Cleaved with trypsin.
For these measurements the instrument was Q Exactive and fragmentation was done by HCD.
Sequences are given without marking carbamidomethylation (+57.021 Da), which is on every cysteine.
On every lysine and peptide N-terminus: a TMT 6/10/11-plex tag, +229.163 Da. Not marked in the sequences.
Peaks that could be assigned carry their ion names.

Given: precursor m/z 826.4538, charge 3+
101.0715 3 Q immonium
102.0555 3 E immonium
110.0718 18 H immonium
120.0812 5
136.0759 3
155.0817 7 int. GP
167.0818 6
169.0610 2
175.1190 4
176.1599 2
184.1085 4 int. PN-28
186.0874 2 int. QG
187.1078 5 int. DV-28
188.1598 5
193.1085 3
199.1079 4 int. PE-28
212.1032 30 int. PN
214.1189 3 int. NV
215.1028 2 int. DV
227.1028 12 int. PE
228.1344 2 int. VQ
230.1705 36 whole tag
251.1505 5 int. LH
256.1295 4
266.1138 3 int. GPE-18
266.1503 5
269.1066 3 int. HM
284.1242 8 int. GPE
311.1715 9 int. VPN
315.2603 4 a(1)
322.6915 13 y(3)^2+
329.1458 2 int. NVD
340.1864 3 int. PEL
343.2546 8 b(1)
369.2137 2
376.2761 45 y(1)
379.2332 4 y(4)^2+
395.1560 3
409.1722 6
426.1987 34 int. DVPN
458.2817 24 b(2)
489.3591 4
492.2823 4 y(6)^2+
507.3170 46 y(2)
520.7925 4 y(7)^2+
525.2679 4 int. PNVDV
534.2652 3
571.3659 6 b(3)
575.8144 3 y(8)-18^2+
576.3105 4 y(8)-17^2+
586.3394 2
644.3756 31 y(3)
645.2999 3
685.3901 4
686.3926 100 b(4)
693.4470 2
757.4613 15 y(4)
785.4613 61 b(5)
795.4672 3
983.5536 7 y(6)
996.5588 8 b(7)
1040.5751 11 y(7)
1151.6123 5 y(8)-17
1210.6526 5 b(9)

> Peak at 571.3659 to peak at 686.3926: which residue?
It works out to 115.0267, which fits aspartate (D) (residue mass 115.0269).

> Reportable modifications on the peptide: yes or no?
No modifications to list.

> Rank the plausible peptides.
LDIDVPNVDVQGPELHMK - 0.99

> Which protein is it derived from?
AHNAK nucleoprotein (Ahnak, E9Q616), residues 858 to 875.

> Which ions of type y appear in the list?
y1, y2, y3, y4, y6 and y7.

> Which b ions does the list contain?
b1, b2, b3, b4, b5, b7 and b9.

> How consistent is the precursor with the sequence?
The mass error is -0.2 ppm, as the calculated m/z is 826.4540.